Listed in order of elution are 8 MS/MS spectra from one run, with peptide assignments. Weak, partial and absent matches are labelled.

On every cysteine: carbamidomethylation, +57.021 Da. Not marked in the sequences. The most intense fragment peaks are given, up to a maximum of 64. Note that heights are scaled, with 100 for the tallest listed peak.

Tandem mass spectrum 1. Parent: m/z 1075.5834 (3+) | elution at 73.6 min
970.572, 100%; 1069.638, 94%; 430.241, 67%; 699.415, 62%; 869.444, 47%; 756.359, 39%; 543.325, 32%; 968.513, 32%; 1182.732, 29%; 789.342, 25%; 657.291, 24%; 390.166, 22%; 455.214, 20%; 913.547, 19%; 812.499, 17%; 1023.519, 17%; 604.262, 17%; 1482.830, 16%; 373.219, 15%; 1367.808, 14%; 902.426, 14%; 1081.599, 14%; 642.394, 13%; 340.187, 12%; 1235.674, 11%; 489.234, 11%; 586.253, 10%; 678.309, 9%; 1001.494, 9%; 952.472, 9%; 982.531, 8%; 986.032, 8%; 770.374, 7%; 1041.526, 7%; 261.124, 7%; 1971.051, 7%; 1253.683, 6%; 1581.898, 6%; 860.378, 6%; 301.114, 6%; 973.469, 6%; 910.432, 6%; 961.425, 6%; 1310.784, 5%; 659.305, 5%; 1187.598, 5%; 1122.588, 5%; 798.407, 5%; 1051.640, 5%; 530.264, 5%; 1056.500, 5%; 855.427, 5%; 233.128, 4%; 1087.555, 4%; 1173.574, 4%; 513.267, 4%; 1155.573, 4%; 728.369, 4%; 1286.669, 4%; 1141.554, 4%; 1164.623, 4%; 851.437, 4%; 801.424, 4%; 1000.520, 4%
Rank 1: LVPIEDMAVITAPYEVDGQIVGTLGVIGPTR as its M+1 isotope
ID confidence: 99%
Cleavages seen: 19 of 30
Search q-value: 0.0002
Interpreted peaks: 970.572 y10+, 1069.638 y11+, 430.241 y4+, 699.415 y7+, 869.444 b8+, 543.325 y5+, 968.513 b9+, 1182.732 y12+, 657.291 internal PIEDMA, 390.166 internal PYE, 455.214 internal PIED, 913.547 y9+, 812.499 y8+, 604.262 internal PYEVD, 1482.830 y15+, 373.219 y3+, 1367.808 y14+, 1081.599 b10+, 642.394 y6+, 340.187 internal PIE, 1235.674 b12-H2O+, 489.234 internal PYEV, 586.253 internal PIEDM, 986.032 y19++, 261.124 internal PY, 1971.051 y19+, 1253.683 b12+, 1581.898 y16+, 301.114 internal DGQ, 1310.784 y13+, 798.407 b7+, 233.128 internal PY-CO, 851.437 b8-H2O+

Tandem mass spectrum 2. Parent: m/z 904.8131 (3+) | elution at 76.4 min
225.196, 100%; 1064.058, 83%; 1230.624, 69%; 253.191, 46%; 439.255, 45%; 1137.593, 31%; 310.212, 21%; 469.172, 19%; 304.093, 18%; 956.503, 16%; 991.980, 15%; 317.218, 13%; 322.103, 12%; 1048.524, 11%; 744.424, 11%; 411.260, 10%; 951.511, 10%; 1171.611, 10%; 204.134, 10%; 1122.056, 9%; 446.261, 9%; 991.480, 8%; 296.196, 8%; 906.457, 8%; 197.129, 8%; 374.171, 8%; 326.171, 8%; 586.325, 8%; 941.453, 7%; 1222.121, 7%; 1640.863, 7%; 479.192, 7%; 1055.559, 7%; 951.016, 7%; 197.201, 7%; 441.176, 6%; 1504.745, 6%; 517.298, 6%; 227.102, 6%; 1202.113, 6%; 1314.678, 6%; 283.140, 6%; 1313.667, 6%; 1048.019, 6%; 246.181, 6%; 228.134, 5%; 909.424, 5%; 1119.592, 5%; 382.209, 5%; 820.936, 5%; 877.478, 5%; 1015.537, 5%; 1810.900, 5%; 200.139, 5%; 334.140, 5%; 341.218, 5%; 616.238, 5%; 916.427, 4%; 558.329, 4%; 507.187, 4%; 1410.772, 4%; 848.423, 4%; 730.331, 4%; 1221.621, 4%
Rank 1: [Delta:H(2)C(2)]-ILGEFPEFLTEAQRVPDNLAELGK
ID confidence: 85%
Runners-up: anything else, 15%
Error: +0.2 ppm
Cleavages seen: 15 of 23
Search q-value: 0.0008
Interpreted peaks: 225.196 a2+, 1064.058 y19++, 1230.624 y22++, 253.191 b2+, 439.255 b4+, 1137.593 y20++, 310.212 b3+, 956.503 y9+, 317.218 y3+, 744.424 y7+, 411.260 a4+, 951.511 y17++ isotope, 204.134 y2+, 446.261 y4+, 197.129 internal VP, 374.171 internal EFP, 586.325 b5+, 1222.121 y22-NH3++, 1640.863 y15+, 951.016 y17++, 517.298 y5+, 227.102 internal PE, 1202.113 y21++, 228.134 internal NL, 820.936 y15++, 877.478 y16++, 1015.537 y18++, 200.139 internal NL-CO, 334.140 internal GEF, 558.329 a5+, 1410.772 y13+, 1221.621 y22-H2O++

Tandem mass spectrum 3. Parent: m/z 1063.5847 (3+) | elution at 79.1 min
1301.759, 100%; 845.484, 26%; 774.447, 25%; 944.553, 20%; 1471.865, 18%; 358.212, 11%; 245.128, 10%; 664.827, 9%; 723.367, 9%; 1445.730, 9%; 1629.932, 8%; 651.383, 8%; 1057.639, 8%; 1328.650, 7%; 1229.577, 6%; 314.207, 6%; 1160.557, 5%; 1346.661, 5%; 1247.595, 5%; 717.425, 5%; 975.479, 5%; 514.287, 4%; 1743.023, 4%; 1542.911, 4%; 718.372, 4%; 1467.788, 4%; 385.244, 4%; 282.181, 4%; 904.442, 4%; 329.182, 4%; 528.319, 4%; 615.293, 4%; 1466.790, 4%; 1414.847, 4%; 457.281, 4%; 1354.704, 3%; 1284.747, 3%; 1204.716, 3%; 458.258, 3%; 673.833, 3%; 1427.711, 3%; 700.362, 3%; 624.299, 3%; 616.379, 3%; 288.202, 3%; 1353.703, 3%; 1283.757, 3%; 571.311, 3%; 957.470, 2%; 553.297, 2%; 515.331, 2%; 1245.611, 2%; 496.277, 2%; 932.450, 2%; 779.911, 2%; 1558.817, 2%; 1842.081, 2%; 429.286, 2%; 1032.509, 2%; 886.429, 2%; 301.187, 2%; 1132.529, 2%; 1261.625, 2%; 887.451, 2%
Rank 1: TVLAEGFGEAGQSVVISAGLPFLVAGTTNLLR as its M+1 isotope
ID confidence: 99%
Cleavages seen: 26 of 31
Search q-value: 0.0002
Interpreted peaks: 1301.759 y12+, 845.484 y8+, 774.447 y7+, 944.553 y9+, 1471.865 y14+, 358.212 internal LPF, 245.128 internal PF, 1445.730 b15+, 1629.932 y16+, 651.383 y12++, 1057.639 y10+, 1328.650 b14-H2O+, 1229.577 b13-H2O+, 314.207 b3+, 1160.557 b12+, 1346.661 b14+, 1247.595 b13+, 717.425 y6+, 975.479 b10+, 514.287 b5+, 1743.023 y17+, 1542.911 y15+, 718.372 b7+, 385.244 b4+, 904.442 b9+, 329.182 internal TNL, 528.319 internal PFLVA, 1414.847 y13+, 457.281 internal PFLV, 1204.716 y11+, 1427.711 b15-H2O+, 700.362 b7-H2O+, 616.379 y5+, 288.202 y2+, 1283.757 y12-H2O+, 571.311 b6+, 957.470 b10-H2O+, 553.297 b6-H2O+, 515.331 y4+, 496.277 b5-H2O+, 1558.817 b16+, 1842.081 y18+, 1032.509 b11+, 886.429 b9-H2O+

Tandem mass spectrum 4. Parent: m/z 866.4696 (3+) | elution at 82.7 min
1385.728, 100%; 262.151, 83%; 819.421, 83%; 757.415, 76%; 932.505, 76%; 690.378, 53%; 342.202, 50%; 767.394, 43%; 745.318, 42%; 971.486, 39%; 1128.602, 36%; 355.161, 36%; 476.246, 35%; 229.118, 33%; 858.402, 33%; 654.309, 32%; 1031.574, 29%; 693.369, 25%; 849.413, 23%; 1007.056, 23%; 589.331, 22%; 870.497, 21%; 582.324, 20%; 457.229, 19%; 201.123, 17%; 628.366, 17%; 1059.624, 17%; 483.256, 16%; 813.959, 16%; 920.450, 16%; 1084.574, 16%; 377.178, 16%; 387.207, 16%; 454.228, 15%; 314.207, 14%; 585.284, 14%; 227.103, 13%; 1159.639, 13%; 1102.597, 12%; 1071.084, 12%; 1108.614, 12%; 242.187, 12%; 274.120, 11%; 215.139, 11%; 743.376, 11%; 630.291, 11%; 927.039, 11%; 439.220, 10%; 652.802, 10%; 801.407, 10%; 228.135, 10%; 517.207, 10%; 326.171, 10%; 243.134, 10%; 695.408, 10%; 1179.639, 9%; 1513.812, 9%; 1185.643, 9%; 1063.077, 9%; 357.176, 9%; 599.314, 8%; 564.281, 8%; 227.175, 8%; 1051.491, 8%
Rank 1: [Formyl]-SLLDQCLLLKPEQVIETIVDSR
ID confidence: 75%
Runners-up: S[Formyl]LLDQCLLLKPEQVIETIVDSR, 10%; anything else, 15%
The doubt is over which residue is modified.
Interpreted peaks for the first candidate: 1385.728 y12+, 262.151 y2+, 819.421 y7+, 757.415 y13++, 932.505 y8+, 690.378 y6+, 342.202 b3+, 745.318 b6+, 971.486 b8+, 1128.602 y19++, 355.161 internal PEQ, 476.246 y4+, 229.118 b2+, 858.402 b7+, 1031.574 y9+, 693.369 y12++, 1007.056 y17++, 589.331 y5+, 870.497 y15++, 457.229 b4+, 201.123 a2+, 483.256 internal KPEQ, 813.959 y14++, 1084.574 b9+, 377.178 y3+, 387.207 internal CLL, 454.228 internal PEQV, 314.207 a3+, 585.284 b5+, 227.103 internal PE, 1159.639 y10+, 1102.597 b19-NH3++, 1071.084 y18++, 242.187 internal LK, 274.120 internal CL, 215.139 internal TI, 927.039 y16++, 439.220 b4-H2O+, 801.407 y7-H2O+, 228.135 internal QV, 517.207 internal LDQC, 243.134 internal IE, 1513.812 y13+, 357.176 internal LDQ, 227.175 internal LL

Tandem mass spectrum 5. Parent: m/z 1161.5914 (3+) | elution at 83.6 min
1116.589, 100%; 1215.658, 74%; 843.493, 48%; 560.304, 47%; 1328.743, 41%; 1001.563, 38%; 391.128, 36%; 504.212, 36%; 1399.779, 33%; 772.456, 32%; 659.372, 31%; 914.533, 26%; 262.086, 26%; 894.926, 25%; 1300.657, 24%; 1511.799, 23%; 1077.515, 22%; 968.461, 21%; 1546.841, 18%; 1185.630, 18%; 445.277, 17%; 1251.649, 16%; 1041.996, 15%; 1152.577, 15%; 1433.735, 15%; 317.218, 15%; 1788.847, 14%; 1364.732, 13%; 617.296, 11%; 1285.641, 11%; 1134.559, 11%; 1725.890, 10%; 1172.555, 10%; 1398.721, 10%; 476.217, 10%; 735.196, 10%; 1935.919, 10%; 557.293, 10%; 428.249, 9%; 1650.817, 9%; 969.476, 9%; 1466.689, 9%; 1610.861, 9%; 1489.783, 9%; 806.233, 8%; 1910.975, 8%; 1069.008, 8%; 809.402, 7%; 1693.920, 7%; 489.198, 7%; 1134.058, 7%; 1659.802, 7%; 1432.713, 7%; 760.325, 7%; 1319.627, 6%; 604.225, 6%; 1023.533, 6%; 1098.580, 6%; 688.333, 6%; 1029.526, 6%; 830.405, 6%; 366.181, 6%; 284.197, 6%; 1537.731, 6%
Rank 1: NM[Oxidation]EIIADLLRDPDFEFFALVDSAALVDQLGK as its M+1 isotope
ID confidence: 99%
Cleavages seen: 23 of 30
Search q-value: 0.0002
Interpreted peaks: 1116.589 y11+, 1215.658 y12+, 843.493 y8+, 560.304 y5+, 1328.743 y13+, 1001.563 y10+, 391.128 b3+, 504.212 b4+, 1399.779 y14+, 772.456 y7+, 659.372 y6+, 914.533 y9+, 262.086 b2+, 894.926 b15++, 1300.657 b11+, 1077.515 b18++, 968.461 b16++, 1546.841 y15+, 1185.630 b10+, 445.277 y4+, 1041.996 b17++, 317.218 y3+, 1788.847 b15+, 617.296 b5+, 1134.559 b19++ isotope, 476.217 a4+, 1935.919 b16+, 428.249 y4-NH3+, 1489.783 y27++, 1069.008 b18-NH3++, 1693.920 y16+, 489.198 internal PDFE, 1134.058 b19++, 1659.802 b14+, 1098.580 y11-H2O+, 688.333 b6+, 1029.526 b9+, 830.405 b14++, 366.181 internal FFA, 284.197 internal ALV

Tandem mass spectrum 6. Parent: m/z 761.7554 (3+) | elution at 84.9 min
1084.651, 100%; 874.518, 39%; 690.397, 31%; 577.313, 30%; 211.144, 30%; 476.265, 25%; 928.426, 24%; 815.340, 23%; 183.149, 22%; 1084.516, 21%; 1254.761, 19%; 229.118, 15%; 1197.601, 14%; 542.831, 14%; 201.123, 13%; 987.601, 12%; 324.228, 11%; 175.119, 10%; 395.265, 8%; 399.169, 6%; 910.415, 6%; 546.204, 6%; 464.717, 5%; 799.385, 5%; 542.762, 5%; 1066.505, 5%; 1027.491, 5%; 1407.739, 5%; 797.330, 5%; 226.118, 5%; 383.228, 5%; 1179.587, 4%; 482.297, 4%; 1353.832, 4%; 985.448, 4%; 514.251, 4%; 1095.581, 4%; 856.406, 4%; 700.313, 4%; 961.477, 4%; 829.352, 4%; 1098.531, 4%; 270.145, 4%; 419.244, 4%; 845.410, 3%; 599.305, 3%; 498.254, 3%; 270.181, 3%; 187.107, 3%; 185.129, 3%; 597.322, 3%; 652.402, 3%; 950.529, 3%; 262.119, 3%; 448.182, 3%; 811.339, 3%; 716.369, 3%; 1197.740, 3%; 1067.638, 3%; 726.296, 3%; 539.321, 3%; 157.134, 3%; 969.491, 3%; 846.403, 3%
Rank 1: VESDDPTALVGLPLIALTGMLR as its M+2 isotope
ID confidence: 99%
Cleavages seen: 14 of 21
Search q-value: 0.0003
Interpreted peaks: 1084.651 y10+, 874.518 y8+, 690.397 y6+, 577.313 y5+, 211.144 internal LP, 476.265 y4+, 928.426 b9+, 815.340 b8+, 183.149 internal LP-CO, 1084.516 b11+, 1254.761 y12+, 229.118 b2+, 1197.601 b12+, 542.831 y10++, 201.123 a2+, 987.601 y9+, 324.228 internal LPL, 175.119 y1+, 395.265 internal PLIA, 910.415 b9-H2O+, 546.204 b5+, 1066.505 b11-H2O+, 1027.491 b10+, 1407.739 b14+, 797.330 b8-H2O+, 383.228 internal PTAL, 1179.587 b12-H2O+, 482.297 internal PTALV, 1353.832 y13+, 270.145 internal PTA, 419.244 y3+, 270.181 internal LVG, 185.129 internal AL, 1197.740 y11+, 1067.638 y10-NH3+, 726.296 b7-H2O+, 539.321 internal PTALVG, 157.134 internal AL-CO

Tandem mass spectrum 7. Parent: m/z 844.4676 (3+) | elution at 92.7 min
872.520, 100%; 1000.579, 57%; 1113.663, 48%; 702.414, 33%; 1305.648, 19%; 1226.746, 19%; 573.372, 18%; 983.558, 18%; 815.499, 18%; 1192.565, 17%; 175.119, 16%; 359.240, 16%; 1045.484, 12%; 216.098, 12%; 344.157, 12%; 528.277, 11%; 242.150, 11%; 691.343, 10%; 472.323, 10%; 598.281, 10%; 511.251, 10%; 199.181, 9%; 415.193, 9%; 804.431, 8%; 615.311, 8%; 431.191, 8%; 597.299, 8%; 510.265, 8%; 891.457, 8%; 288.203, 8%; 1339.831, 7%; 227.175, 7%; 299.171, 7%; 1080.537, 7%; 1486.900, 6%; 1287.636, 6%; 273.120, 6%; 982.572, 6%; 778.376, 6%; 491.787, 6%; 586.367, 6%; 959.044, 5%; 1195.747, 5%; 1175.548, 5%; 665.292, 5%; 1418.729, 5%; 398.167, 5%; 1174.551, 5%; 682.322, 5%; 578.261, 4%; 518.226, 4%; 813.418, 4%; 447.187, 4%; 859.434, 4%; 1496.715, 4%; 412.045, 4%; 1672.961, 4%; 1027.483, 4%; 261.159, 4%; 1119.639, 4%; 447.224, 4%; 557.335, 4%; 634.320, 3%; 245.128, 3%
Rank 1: NTGAALSPFN[Deamidated]AFLILQGIETLALR
ID confidence: 95%
Error: +0.6 ppm
Cleavages seen: 20 of 23
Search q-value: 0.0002
Interpreted peaks: 872.520 y8+, 1000.579 y9+, 1113.663 y10+, 702.414 y6+, 1305.648 b13+, 1226.746 y11+, 573.372 y5+, 983.558 y9-NH3+, 815.499 y7+, 1192.565 b12+, 175.119 y1+, 359.240 y3+, 216.098 b2+, 344.157 b4+, 528.277 b6+, 242.150 internal LQ, 691.343 internal PFN[Deamidated]AFL, 472.323 y4+, 598.281 b7-NH3+, 511.251 b6-NH3+, 199.181 internal LI-CO, 415.193 b5+, 615.311 b7+, 431.191 internal PFN[Deamidated]A, 597.299 b7-H2O+, 510.265 b6-H2O+, 288.203 y2+, 1339.831 y12+, 227.175 internal LI, 299.171 internal LQG, 1486.900 y13+, 1287.636 b13-H2O+, 273.120 b3+, 982.572 y9-H2O+, 491.787 y9-H2O++, 959.044 y17++, 1175.548 b12-NH3+, 1418.729 b14+, 398.167 b5-NH3+, 1174.551 b12-H2O+, 578.261 internal PFN[Deamidated]AF, 447.187 internal SPFN[Deamidated], 859.434 b9+, 1672.961 y15+, 1027.483 b11-H2O+, 261.159 internal FL, 447.224 internal N[Deamidated]AFL, 557.335 y10++, 245.128 internal PF

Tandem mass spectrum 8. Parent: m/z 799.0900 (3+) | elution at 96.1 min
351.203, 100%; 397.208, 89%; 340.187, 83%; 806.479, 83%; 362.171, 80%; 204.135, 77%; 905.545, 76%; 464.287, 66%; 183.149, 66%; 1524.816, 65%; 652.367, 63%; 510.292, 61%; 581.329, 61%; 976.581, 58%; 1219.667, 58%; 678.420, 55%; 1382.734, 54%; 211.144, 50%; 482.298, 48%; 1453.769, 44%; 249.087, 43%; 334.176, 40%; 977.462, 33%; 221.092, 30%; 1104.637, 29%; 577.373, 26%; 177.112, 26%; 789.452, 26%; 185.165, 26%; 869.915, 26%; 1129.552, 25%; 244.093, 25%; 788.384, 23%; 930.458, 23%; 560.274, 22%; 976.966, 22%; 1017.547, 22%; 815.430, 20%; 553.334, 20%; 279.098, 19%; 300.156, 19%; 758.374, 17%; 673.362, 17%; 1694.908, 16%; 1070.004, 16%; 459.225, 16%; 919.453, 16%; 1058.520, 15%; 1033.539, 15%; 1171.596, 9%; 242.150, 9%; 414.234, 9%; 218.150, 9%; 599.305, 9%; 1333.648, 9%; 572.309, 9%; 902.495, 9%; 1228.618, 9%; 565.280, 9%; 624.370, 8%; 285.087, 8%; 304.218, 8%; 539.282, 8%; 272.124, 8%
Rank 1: [Formyl]-GYLPIEGIAAYDQAVQTLLFGK
ID confidence: 80%
Runners-up: anything else, 20%
Interpreted peaks: 351.203 y3+, 397.208 internal PIEG, 340.187 internal PIE, 806.479 y7+, 362.171 b3+, 204.135 y2+, 905.545 y8+, 464.287 y4+, 183.149 internal LP-CO, 1524.816 y14+, 510.292 internal PIEGI, 581.329 internal PIEGIA, 976.581 y9+, 1219.667 y11+, 678.420 y6+, 1382.734 y12+, 211.144 internal LP, 1453.769 y13+, 249.087 b2+, 334.176 a3+, 221.092 a2+, 1104.637 y10+, 577.373 y5+, 789.452 y7-NH3+, 244.093 internal DQ, 1017.547 y19++, 279.098 internal YD, 300.156 internal IEG, 758.374 b7+, 1694.908 y16+, 459.225 b4+, 242.150 internal GIA, 572.309 b5+

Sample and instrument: The sample comes from Cupriavidus necator H16. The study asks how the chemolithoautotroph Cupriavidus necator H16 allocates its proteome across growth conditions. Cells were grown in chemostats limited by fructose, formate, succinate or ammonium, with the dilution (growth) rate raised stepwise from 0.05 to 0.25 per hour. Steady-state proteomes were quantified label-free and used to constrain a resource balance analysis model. Experimental condition: strain: H16 (DSM 428); genome: GCA_000009285.2; material: whole cells; setting: chemostat steady state; medium: minimal medium, ammonium limitation (fructose carbon source); dilution rate: 0.20 per hour. The protein sample was treated with trypsin for digestion. Instrument and fragmentation method: Q Exactive HF, HCD.